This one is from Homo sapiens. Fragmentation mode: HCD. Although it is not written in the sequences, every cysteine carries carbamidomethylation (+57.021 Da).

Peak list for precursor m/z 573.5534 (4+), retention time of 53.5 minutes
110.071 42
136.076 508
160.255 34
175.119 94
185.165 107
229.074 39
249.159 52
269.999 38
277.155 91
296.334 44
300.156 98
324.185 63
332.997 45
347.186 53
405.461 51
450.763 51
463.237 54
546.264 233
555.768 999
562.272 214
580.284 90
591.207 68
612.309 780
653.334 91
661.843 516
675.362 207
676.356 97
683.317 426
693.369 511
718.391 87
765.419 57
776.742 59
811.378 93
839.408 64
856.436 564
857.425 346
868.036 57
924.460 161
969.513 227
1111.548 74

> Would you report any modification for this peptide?
Nope.

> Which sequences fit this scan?
HAQVGSLYIVLGELQHQQDR (very strong, 99%)

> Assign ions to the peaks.
mz,ion
555.768,y9 2+
612.309,y10 2+
856.436,b8
661.843,y11 2+
693.369,b7
136.076,Y immonium
683.317,y5
546.264,y4
969.513,b9
562.272,b6-H2O
675.362,b7-H2O
924.460,y7
300.156,LGE internal
175.119,y1
811.378,y6
277.155,LY internal
653.334,y11-NH3 2+
580.284,b6
718.391,y12 2+
839.408,b8-NH3
347.186,b7 2+
249.159,LY-CO internal
110.071,H immonium

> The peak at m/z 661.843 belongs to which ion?
m/z 661.843 is due to y11 2+, that is, the last 11 residues (VLGELQHQQDR), charge 2+.